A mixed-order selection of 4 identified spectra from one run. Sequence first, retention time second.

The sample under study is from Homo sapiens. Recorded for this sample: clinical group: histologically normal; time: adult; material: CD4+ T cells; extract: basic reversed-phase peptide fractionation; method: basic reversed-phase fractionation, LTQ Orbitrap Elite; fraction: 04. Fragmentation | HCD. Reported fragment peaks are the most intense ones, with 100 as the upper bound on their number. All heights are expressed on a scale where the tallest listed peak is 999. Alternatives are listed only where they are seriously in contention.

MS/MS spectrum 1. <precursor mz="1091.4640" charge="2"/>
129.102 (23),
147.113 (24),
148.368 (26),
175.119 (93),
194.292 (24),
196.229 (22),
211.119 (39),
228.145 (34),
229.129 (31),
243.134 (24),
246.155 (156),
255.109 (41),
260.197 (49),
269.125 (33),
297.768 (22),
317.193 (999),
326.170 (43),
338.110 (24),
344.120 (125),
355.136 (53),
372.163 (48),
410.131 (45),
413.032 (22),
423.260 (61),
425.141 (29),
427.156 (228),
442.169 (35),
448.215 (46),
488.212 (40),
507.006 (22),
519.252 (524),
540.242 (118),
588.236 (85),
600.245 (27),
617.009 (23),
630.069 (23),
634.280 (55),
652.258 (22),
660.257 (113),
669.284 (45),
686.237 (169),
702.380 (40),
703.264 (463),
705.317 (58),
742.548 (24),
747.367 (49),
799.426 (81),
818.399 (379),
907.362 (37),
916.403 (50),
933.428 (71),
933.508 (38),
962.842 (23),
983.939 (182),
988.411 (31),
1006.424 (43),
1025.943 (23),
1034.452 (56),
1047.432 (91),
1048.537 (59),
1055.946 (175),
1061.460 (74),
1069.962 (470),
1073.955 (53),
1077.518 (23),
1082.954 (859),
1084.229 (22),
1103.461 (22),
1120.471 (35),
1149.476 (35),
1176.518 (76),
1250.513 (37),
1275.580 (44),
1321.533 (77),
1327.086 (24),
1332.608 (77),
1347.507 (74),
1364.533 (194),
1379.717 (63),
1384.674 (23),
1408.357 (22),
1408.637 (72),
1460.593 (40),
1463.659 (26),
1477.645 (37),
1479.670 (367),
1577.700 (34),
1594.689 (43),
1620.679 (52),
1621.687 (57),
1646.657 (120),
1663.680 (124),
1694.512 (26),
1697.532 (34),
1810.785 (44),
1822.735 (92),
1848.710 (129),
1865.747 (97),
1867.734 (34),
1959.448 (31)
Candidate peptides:
1) (+43.01)-GDRSEDFGVNEDLADSDARA (prob. 99%)
Peak assignments: 228.145 [y2-H2O], 229.129 [y2-NH3], 246.155 [y2], 317.193 [y3], 355.136 [b3-NH3], 372.163 [b3], 442.169 [b4-NH3], 488.212 [int(DRSE)], 519.252 [y5], 588.236 [b5], 634.280 [y6], 686.237 [b6-NH3], 703.264 [b6], 705.317 [y7], 818.399 [y8], 907.362 [b8], 916.403 [y9-NH3], 933.428 [y9], 983.939 [y18 2+], 988.411 [b9-H2O], 1006.424 [b9], 1082.954 [precursor-NH3 2+], 1120.471 [b10], 1176.518 [y11], 1275.580 [y12], 1332.608 [y13], 1347.507 [b12-NH3], 1364.533 [b12], 1460.593 [b13-NH3], 1479.670 [y14], 1594.689 [y15], 1646.657 [b15-NH3], 1663.680 [b15], 1810.785 [y17], 1848.710 [b17-NH3], 1865.747 [b17]
Elution time: 49.2 minutes

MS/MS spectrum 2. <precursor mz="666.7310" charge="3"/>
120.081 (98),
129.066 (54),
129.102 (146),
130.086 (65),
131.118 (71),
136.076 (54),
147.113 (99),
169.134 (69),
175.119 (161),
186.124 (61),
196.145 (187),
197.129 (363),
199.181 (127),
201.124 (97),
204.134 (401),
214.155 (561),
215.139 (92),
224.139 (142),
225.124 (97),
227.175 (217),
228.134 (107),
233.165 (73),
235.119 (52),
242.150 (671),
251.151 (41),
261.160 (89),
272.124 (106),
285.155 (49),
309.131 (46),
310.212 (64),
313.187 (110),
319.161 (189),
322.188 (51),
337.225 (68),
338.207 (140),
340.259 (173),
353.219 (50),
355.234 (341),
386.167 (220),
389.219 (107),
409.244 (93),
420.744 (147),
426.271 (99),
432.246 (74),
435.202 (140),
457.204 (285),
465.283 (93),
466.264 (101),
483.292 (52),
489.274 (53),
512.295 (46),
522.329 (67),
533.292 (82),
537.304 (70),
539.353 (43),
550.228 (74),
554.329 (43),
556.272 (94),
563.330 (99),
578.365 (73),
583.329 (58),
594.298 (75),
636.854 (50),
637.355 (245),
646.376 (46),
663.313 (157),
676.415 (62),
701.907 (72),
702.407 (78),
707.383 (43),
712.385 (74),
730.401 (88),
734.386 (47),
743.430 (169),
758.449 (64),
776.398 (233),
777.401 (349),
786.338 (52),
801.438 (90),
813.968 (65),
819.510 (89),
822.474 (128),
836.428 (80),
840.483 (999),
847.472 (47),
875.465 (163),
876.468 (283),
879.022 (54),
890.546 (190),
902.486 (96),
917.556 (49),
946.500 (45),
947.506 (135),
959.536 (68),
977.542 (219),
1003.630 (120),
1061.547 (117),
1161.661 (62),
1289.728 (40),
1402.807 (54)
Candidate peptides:
1) QLLQILQALHPPLTIDGK (prob. 99%)
Peak assignments: 129.102 [y1-H2O], 130.086 [y1-NH3], 147.113 [y1], 186.124 [y2-H2O], 197.129 [int(LT-H2O)], 199.181 [int(LL-CO)], 204.134 [y2], 214.155 [a2], 215.139 [int(LT)], 224.139 [b2-H2O], 225.124 [b2-NH3], 227.175 [int(LL)], 235.119 [int(HP)], 242.150 [b2], 251.151 [int(LH)], 313.187 [int(LQA)], 319.161 [y3], 322.188 [int(ALH)], 337.225 [b3-H2O], 338.207 [b3-NH3], 355.234 [b3], 409.244 [int(PPLT)], 420.744 [y8 2+], 426.271 [int(ILQA)], 432.246 [y4], 465.283 [b4-H2O], 466.264 [b4-NH3], 483.292 [b4], 489.274 [y9 2+], 522.329 [int(PPLTI)], 533.292 [y5], 537.304 [y10-NH3 2+], 578.365 [b5-H2O], 636.854 [y12-NH3 2+], 637.355 [int(PPLTID)], 646.376 [y6], 701.907 [y13 2+], 702.407 [y13 2+ iso1], 743.430 [y7], 758.449 [y14 2+], 813.968 [y15-NH3 2+], 819.510 [b7-H2O], 822.474 [y15 2+], 840.483 [y8], 879.022 [y16 2+], 890.546 [b8-H2O], 959.536 [y9-H2O], 977.542 [y9], 1003.630 [b9-H2O], 1161.661 [y11], 1289.728 [y12], 1402.807 [y13]
Elution time: 71.9 minutes

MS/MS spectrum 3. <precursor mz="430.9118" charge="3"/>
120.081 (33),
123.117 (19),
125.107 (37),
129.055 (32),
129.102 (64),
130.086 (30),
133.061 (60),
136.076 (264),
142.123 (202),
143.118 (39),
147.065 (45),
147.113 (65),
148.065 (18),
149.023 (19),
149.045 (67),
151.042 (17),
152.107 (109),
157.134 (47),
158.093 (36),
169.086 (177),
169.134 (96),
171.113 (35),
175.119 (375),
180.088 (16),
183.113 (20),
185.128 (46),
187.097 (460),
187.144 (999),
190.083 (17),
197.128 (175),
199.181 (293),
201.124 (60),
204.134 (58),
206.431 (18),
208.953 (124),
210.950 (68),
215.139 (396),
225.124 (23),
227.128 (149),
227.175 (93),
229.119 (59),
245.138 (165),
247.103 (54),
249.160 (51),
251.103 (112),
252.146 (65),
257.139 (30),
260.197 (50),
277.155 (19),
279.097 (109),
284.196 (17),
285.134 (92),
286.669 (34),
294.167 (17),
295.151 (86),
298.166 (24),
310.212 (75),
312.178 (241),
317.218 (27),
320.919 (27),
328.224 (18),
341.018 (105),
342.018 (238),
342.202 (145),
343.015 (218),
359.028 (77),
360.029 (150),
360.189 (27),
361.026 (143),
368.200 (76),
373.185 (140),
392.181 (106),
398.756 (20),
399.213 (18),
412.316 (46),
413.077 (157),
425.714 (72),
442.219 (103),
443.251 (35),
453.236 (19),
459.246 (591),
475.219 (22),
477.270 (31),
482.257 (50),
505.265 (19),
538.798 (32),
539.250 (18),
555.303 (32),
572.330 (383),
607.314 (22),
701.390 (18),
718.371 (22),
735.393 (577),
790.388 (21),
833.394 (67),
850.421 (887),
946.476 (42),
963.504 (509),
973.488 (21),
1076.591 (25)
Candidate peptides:
1) LTLLDYLFHR (prob. 99%)
Peak assignments: 120.081 [imm. F], 136.076 [imm. Y], 158.093 [y1-NH3], 175.119 [y1], 187.144 [a2], 197.128 [b2-H2O], 199.181 [int(LL-CO)], 201.124 [int(LD-CO)], 215.139 [b2], 227.175 [int(LL)], 229.119 [int(LD)], 249.160 [int(YL-CO)], 251.103 [int(DY-CO)], 257.139 [int(FH-CO)], 277.155 [int(YL)], 279.097 [int(DY)], 285.134 [int(FH)], 286.669 [y4 2+], 294.167 [y2-H2O], 295.151 [y2-NH3], 310.212 [b3-H2O], 312.178 [y2], 328.224 [b3], 342.202 [int(LLD)], 368.200 [y5 2+], 392.181 [int(LDY)], 425.714 [y6 2+], 442.219 [y3-NH3], 443.251 [int(TLLD)], 459.246 [y3], 482.257 [y7 2+], 505.265 [int(LLDY)], 538.798 [y8 2+], 539.250 [int(DYLF)], 555.303 [y4-NH3], 572.330 [y4], 701.390 [b6-H2O], 718.371 [y5-NH3], 735.393 [y5], 833.394 [y6-NH3], 850.421 [y6], 946.476 [y7-NH3], 963.504 [y7], 1076.591 [y8]
Elution time: 74.6 minutes

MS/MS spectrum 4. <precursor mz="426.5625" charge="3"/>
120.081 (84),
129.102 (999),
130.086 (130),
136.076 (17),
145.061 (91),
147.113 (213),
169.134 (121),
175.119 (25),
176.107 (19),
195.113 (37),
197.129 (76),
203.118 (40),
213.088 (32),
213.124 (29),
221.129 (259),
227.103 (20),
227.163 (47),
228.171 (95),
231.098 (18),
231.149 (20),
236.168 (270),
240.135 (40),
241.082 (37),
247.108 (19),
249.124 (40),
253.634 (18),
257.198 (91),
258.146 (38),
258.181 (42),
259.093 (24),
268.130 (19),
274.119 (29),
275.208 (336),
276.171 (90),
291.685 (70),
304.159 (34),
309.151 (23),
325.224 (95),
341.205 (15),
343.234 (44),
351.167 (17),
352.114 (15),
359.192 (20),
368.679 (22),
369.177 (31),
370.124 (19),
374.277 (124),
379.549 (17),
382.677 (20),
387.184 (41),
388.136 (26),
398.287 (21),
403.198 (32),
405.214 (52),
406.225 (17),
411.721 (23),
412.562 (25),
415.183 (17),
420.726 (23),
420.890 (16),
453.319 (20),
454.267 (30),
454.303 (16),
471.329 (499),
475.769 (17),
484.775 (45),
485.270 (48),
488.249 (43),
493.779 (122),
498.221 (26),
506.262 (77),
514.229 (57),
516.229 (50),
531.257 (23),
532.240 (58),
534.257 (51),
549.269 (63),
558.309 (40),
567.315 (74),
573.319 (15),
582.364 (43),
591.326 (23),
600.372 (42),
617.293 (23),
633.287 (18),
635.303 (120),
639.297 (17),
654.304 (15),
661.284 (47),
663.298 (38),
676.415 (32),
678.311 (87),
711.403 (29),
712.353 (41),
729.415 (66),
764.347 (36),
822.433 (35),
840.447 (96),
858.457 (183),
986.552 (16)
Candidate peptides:
1) (+43.01)-TFKEEEPVKK (prob. 99%)
Peak assignments: 120.081 [imm. F], 129.102 [y1-H2O], 130.086 [y1-NH3], 145.061 [b1], 147.113 [y1], 169.134 [int(PV-CO)], 197.129 [int(PV)], 227.103 [int(EP)], 228.171 [int(VK)], 231.098 [int(EE-CO)], 236.168 [y4 2+], 240.135 [int(KE-H2O)], 241.082 [int(EE-H2O)], 257.198 [y2-H2O], 258.146 [int(KE)], 258.181 [y2-NH3], 259.093 [int(EE)], 274.119 [b2-H2O], 275.208 [y2], 276.171 [int(FK)], 291.685 [y5-H2O 2+], 325.224 [int(PVK)], 370.124 [int(EEE-H2O)], 374.277 [y3], 388.136 [int(EEE)], 403.198 [b3-NH3], 405.214 [int(FKE)], 420.726 [y7-H2O 2+], 420.890 [precursor-NH3 3+], 453.319 [y4-H2O], 454.267 [int(EPVK)], 454.303 [y4-NH3], 471.329 [y4], 484.775 [y8-H2O 2+], 485.270 [y8-NH3 2+], 493.779 [y8 2+], 516.229 [int(KEEE)], 531.257 [b4-H2O], 532.240 [b4-NH3], 534.257 [int(FKEE)], 549.269 [b4], 558.309 [y9-H2O 2+], 567.315 [y9 2+], 582.364 [y5-H2O], 600.372 [y5], 661.284 [b5-NH3], 678.311 [b5], 711.403 [y6-H2O], 729.415 [y6], 840.447 [y7-H2O], 858.457 [y7], 986.552 [y8]
Elution time: 17.7 minutes